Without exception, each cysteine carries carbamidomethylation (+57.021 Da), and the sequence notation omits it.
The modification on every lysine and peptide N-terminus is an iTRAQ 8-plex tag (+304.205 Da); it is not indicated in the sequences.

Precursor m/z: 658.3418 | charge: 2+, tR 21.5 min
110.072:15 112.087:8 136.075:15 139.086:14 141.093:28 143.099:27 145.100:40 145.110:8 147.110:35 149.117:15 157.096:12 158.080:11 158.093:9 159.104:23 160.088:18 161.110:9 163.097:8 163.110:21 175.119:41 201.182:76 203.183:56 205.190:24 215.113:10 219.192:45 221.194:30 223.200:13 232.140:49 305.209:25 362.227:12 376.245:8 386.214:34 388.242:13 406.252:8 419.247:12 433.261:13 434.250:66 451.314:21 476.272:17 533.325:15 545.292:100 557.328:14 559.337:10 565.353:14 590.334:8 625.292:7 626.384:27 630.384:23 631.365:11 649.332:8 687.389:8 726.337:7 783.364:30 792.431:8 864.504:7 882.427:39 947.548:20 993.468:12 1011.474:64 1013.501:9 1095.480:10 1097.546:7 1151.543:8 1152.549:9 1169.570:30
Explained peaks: 175.119 = y1 +R; 232.140 = y2 +G; 625.292 = y5 +TYE; 726.337 = y6 +T; 783.364 = y7 +G; 882.427 = y8 +V; 434.250 = b1 +E; 533.325 = b2 +V; 590.334 = b3 +G; 792.431 = b5 +TT; 158.093 = y1-NH3; 215.113 = y2-NH3; 406.252 = a1; 649.332 = p-H2O 2+; 112.087 = Imm-R-NH3; 136.075 = Imm-Y; 305.209 = whole tag
Plausible peptides:
  EVGTTYEGR [confident]
Modified residues: only the fixed ones | Monoisotopic mass: 1314.6722 Da | Intensity explained: 25% | Bonds covered: 7 of 8 | Neutral mass: 1314.669 Da | Order not fixed by the main ion series: Y6-E7

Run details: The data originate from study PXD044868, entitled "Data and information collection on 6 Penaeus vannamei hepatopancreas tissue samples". In terms of species, the sample is from Penaeus vannamei. The sample: material: hepatopancreas; treatment: white spot syndrome virus infection; time: 12 h post infection. The peptides result from digestion with trypsin. Data were collected on Q Exactive HF.